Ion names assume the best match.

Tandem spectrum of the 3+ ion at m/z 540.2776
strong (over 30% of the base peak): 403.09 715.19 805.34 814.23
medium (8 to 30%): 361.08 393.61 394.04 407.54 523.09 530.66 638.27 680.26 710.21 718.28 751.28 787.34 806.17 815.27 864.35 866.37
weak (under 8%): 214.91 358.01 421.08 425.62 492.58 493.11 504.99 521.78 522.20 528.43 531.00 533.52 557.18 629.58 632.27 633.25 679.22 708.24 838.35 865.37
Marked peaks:
361.08 y2
708.24 y5
805.34 y6
403.09 y6^2
715.19 b6
358.01 b6^2
814.23 b7
407.54 b7^2
787.34 y6-H2O
806.17 y6 isotope
815.27 b7 isotope
Best hit: KVEENDVPSFLWR
Match confidence: 90%
Also possible: none
PTMs: none
Explained intensity: 56%
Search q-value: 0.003
Neutral mass: 1617.811 Da

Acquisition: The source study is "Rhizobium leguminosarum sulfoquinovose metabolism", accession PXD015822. Taxon: Rhizobium cf. leguminosarum. For digestion, trypsin was used. MS instrument: LTQ Orbitrap Elite | fragmentation: CID. The fragment scans are low resolution (about ±0.5 m/z).